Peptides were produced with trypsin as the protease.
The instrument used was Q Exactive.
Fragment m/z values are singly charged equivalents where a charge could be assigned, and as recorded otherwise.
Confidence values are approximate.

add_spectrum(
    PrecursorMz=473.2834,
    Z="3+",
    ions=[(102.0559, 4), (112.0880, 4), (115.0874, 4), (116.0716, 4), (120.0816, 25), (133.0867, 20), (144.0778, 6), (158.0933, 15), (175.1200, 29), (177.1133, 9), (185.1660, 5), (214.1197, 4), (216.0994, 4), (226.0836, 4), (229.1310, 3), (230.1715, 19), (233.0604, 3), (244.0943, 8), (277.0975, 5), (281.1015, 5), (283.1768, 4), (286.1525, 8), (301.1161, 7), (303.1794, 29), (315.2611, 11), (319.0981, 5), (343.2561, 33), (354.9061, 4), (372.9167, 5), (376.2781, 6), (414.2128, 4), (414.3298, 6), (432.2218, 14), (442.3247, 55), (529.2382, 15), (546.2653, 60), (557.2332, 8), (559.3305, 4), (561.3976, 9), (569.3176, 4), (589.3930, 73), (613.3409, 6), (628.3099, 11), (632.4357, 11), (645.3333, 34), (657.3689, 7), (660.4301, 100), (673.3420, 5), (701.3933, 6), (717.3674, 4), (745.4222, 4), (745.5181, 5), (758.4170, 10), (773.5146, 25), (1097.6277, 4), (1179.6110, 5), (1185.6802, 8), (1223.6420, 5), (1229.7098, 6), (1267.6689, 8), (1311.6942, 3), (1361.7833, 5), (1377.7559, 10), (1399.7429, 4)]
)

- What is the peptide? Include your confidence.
  [TMT6plex]-LVFALVNEGAR [very high, 99%]

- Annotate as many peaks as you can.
  Imm-E = 102.0559, Imm-R-NH3 = 112.0880, Imm-F = 120.0816, y1-NH3 = 158.0933, y1 = 175.1200, int VN = 214.1197, int NE-CO = 216.0994, int NE-H2O = 226.0836, y2-NH3 = 229.1310, whole tag = 230.1715, int NE = 244.0943, y3-NH3 = 286.1525, int NEG = 301.1161, y3 = 303.1794, a1 = 315.2611, b1 = 343.2561, y4-H2O = 414.2128, a2 = 414.3298, y4 = 432.2218, b2 = 442.3247, y5-NH3 = 529.2382, y5 = 546.2653, a3 = 561.3976, b3 = 589.3930, y6-NH3 = 628.3099, a4 = 632.4357, y6 = 645.3333, b4 = 660.4301, a5 = 745.5181, y7 = 758.4170, b5 = 773.5146

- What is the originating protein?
  3-hydroxyacyl-CoA dehydrogenase (H16_A1526, Q0KBG3), residues 607 to 617.

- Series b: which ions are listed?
  b1, b2, b3, b4 and b5.

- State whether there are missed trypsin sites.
  Count: 0.